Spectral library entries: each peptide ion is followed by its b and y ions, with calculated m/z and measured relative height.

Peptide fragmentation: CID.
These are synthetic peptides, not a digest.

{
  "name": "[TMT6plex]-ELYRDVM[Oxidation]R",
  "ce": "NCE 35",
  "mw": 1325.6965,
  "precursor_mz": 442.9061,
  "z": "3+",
  "productMz": [359.213, 421.223, 428.211, 453.748, 472.297, 484.753, 503.282, 536.250, 576.800, 635.360],
  "height": [600, 9999, 100, 4799, 1700, 500, 1400, 600, 1500, 500],
  "assignment": ["b1", "y3", "y6++", "b5++", "b2", "y7++", "b6++", "y4", "b7++", "b3"]
}

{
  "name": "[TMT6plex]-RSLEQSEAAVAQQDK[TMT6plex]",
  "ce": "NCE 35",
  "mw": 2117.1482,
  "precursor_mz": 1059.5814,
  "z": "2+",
  "productMz": [376.276, 386.271, 473.303, 491.303, 565.804, 586.387, 601.322, 619.361, 686.375, 715.430, 747.420, 750.404, 814.434, 818.457, 823.433, 843.489, 871.947, 917.525, 930.521, 988.562, 1130.600, 1188.642, 1201.637, 1275.674, 1300.706, 1371.743, 1403.733, 1499.802, 1532.775, 1627.860, 1645.859, 1732.891, 1742.887],
  "height": [6098, 500, 300, 900, 100, 500, 400, 1100, 200, 2800, 1400, 200, 400, 3899, 200, 800, 6498, 1800, 900, 1600, 900, 600, 1500, 800, 3300, 1899, 1800, 1200, 400, 1000, 800, 1000, 9999],
  "assignment": ["y1", "b1", "b2", "y2", "b8++", "b3", "b9++", "y3", "b11++", "b4", "y4", "b12++", "b13++", "y5", "y13++", "b5", "b14++", "y6", "b6", "y7", "b8", "y9", "b9", "y10", "b10", "b11", "y11", "b12", "y12", "b13", "y13", "y14", "b14"]
}

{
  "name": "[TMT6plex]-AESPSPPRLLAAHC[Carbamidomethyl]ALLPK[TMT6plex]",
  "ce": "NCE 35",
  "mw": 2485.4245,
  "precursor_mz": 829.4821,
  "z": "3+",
  "productMz": [301.207, 376.276, 430.250, 473.328, 517.282, 526.290, 534.315, 569.834, 582.832, 586.413, 605.352, 614.335, 639.374, 661.894, 674.893, 699.497, 701.367, 710.411, 718.436, 770.534, 778.941, 798.419, 845.013, 858.956, 893.540, 894.475, 895.472, 930.564, 937.056, 951.017, 985.582, 1007.559, 1029.098, 1051.573, 1056.085, 1067.623, 1093.620, 1138.660, 1164.657, 1209.698, 1277.741, 1322.782, 1348.779, 1419.816, 1435.866, 1556.875],
  "height": [700, 2099, 1800, 9999, 1200, 300, 500, 300, 300, 1800, 200, 200, 300, 400, 500, 1000, 1100, 1000, 700, 2099, 1999, 3501, 900, 1000, 900, 2600, 2199, 1200, 1899, 8700, 3200, 9701, 3999, 100, 200, 400, 1400, 300, 3999, 300, 200, 100, 100, 700, 200, 200],
  "assignment": ["b1", "y1", "b2", "y2", "b3", "b8++", "y7++", "y8++", "b9++", "y3", "y9++", "b4", "b10++", "y10++", "b11++", "y4", "b5", "b12++", "y11++", "y5", "b13++", "b6", "y13++", "b14++", "y14++", "b15++", "b7", "y6", "y15++", "b16++", "y16++", "b17++", "y17++", "b8", "b18++", "y7", "y18++", "y8", "b9", "y9", "b10", "y10", "b11", "b12", "y11", "b13"]
}

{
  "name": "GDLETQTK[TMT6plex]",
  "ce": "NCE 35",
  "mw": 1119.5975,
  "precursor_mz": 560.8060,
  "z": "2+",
  "productMz": [286.140, 353.718, 376.276, 415.182, 418.240, 474.782, 477.323, 516.230, 532.295, 605.382, 644.289, 706.430, 745.336, 835.472, 948.556],
  "height": [625, 625, 7709, 2707, 1042, 2291, 9999, 5000, 1666, 4375, 4792, 5209, 2917, 1459, 1459],
  "assignment": ["b3", "y4++", "y1", "b4", "y5++", "y6++", "y2", "b5", "y7++", "y3", "b6", "y4", "b7", "y5", "y6"]
}

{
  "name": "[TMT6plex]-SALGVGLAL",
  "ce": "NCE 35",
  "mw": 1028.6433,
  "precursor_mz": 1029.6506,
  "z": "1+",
  "productMz": [317.202, 388.239, 501.323, 558.345, 642.419, 657.413, 713.456, 714.435, 827.519, 898.556],
  "height": [400, 1300, 2500, 3999, 100, 5200, 200, 5200, 9799, 9999],
  "assignment": ["b1", "b2", "b3", "b4", "y7", "b5", "y8", "b6", "b7", "b8"]
}